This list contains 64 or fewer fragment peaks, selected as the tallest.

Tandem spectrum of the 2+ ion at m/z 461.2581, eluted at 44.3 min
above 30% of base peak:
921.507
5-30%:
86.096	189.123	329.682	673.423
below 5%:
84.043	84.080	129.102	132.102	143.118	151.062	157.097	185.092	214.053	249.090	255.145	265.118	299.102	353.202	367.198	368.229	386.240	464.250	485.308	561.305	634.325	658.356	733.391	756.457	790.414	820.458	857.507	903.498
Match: TM(+15.99)GSKLVGI (confident)
Precursor error: +1.7 ppm; Protein match: Inosine-5'-monophosphate dehydrogenase 1 (IMPDH1, P20839); Organism: Homo sapiens
Annotation: [(84.080, "imm K-17"), (86.096, "imm L/I"), (132.102, "y1"), (185.092, "b2-64"), (189.123, "y2"), (249.090, "b2"), (367.198, "b7^2"), (634.325, "b6"), (673.423, "y7"), (733.391, "b7"), (756.457, "y8-64"), (790.414, "b8"), (820.458, "y8"), (921.507, "precursor")]

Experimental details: Organism(s): Homo sapiens. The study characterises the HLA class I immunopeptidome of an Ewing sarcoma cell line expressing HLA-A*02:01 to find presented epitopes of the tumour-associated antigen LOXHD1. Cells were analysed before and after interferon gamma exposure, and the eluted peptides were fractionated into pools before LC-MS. Sample details: run type: fraction series; strain: SK-N-MC expressing HLA-A*02:01; material: cells; health: Ewing sarcoma; treatment: untreated; extract: HLA class I peptides (bb7.2 immunoprecipitation); fraction: 10. The analysis was done without digesting the sample with a protease. MS used: Orbitrap Fusion.